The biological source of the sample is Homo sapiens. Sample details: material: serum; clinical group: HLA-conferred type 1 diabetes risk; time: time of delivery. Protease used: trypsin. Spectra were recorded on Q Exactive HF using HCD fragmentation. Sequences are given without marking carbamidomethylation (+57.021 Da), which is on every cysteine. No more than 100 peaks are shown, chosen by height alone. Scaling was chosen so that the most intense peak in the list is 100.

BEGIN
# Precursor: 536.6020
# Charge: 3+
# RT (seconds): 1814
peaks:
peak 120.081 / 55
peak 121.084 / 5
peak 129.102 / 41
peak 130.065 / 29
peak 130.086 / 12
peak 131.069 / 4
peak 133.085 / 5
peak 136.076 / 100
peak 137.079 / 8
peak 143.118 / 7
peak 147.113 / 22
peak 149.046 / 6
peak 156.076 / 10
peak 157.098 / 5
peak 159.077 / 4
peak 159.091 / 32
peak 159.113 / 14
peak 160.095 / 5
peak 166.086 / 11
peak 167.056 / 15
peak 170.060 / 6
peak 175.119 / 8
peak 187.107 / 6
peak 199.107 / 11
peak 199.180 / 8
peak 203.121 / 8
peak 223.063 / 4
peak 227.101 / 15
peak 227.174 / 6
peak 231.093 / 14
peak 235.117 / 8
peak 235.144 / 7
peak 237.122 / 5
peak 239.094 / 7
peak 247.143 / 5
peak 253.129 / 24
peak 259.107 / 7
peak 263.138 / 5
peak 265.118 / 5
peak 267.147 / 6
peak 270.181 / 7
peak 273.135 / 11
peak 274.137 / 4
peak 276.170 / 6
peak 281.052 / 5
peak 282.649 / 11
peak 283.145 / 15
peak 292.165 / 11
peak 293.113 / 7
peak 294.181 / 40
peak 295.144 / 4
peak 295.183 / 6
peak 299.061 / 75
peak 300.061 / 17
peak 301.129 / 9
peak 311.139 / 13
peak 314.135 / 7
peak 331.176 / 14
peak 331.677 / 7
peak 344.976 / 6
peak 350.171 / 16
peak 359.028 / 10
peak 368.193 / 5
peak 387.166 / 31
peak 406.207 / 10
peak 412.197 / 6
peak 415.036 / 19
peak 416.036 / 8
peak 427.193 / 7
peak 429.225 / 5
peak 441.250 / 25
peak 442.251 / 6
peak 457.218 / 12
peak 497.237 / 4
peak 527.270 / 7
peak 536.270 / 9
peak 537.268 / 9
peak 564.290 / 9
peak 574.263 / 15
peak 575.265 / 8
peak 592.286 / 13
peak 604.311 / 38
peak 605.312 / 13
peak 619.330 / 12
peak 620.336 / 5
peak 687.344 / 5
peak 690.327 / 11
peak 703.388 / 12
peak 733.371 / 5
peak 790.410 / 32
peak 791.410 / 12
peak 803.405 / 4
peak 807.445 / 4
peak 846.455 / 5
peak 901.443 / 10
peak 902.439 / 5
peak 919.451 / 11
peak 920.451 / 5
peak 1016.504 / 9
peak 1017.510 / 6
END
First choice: YKNWPESVYFFK [confident]
Calculated monoisotopic mass: 1606.7820 Da | Precursor error: +1.3 ppm | Intensity explained: 47% | Cleavages seen: 10 of 11 | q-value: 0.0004 | Protein's organism: Homo sapiens | Precursor neutral mass: 1606.784 Da | Stretches of unproven order: Y1-K2
Fragment matches: y1 at 147.113 | y2 at 294.181 | y3 at 441.250 | y4 at 604.311 | y5 at 703.388 | y6 at 790.410 | y7 at 919.451 | y8 at 1016.504 | b2 at 292.165 | b3 at 406.207 | b4 at 592.286 | y1-H2O at 129.102 | y1-NH3 at 130.086 | y2-H2O at 276.170 | y7-H2O at 901.443 | a4 at 564.290 | int. PES at 314.135 | int. SVY at 350.171 | int. KNW at 429.225 | int. SVYF at 497.237 | imm. F at 120.081 | imm. Y at 136.076 | imm. W at 159.091 | imm. F M+1 at 121.084 | imm. Y M+1 at 137.079 | imm. W M+1 at 160.095 | y2 M+1 at 295.183 | y3 M+1 at 442.251 | y4 M+1 at 605.312 | y6 M+1 at 791.410 | y7-H2O M+1 at 902.439 | y7 M+1 at 920.451 | y8 M+1 at 1017.510